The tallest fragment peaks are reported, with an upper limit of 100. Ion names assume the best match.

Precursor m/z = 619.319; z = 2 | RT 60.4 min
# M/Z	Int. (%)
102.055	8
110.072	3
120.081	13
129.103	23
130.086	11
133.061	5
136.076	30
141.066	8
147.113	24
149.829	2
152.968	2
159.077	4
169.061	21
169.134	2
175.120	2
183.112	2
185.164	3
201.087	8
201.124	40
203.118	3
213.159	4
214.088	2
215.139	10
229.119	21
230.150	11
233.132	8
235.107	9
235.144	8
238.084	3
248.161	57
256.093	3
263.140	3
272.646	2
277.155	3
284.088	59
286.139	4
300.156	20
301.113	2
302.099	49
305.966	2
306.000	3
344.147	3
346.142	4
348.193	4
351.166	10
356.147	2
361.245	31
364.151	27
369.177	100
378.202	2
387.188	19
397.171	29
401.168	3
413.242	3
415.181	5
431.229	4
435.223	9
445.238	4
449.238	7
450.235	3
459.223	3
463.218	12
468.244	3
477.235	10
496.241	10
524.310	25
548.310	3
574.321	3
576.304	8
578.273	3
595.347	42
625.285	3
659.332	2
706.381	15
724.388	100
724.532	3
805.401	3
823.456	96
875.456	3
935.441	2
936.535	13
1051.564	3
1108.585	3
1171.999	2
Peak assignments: {"y1": 147.11, "y2": 248.16, "y3": 361.25, "y4": 524.31, "y5": 595.35, "y6": 724.39, "y7": 823.46, "y8": 936.54, "y9": 1051.56, "y10": 1108.59, "b3": 302.10, "b4": 415.18, "y1-18": 129.10, "y1-17": 130.09, "y2-18": 230.15, "y6-18": 706.38, "b2-18": 169.06, "b3-18": 284.09, "b4-18": 397.17, "b5-18": 496.24, "b6-18": 625.29, "a1": 102.06, "a2": 159.08, "a4": 387.19, "internal IV-28": 185.16, "internal EA": 201.09, "internal DI-28": 201.12, "internal IV": 213.16, "internal IT": 215.14, "internal DI": 229.12, "internal AY": 235.11, "internal YI": 277.16, "internal GDI": 286.14, "internal VEA": 300.16, "internal EAY-18": 346.14, "internal AYI": 348.19, "internal EAY": 364.15, "internal YIT": 378.20, "internal IVEA": 413.24, "internal AYIT": 449.24, "internal VEAY": 463.22, "internal EAYI": 477.24, "Imm-Y": 136.08}
Top candidate: EGDIVEAYITK
Posterior probability: 0.99
Calculated mass: 1236.6238 Da
Explained intensity: 78%
Cleavages seen: 10 of 10
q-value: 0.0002
From protein: Translation initiation factor IF-2 (infB, Q18BH4)
Residues the ladder does not order: none

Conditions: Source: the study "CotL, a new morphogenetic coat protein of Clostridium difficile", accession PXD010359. The sample was taken from Clostridioides difficile 630. Proteolysis: trypsin. Instrument: Q Exactive HF, HCD.